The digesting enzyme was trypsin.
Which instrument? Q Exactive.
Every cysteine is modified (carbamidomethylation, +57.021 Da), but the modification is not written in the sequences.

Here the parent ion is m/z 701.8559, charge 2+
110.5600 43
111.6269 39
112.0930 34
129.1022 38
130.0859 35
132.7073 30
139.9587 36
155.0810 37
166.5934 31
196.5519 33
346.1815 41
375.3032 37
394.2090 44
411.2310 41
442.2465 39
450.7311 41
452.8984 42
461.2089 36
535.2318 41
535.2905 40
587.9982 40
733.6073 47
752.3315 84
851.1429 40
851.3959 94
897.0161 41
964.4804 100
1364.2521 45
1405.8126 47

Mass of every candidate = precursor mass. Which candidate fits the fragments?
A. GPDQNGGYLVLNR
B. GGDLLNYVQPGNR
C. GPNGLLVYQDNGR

Choice C (GPNGLLVYQDNGR). Match counts for b and y ions: 1 for A, 1 for B and 6 for C.

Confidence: 99%
Matched peaks: 155.0810 is b2, 346.1815 is y3, 461.2089 is y4, 535.2905 is b6-NH3, 752.3315 is y6, 851.3959 is y7, 964.4804 is y8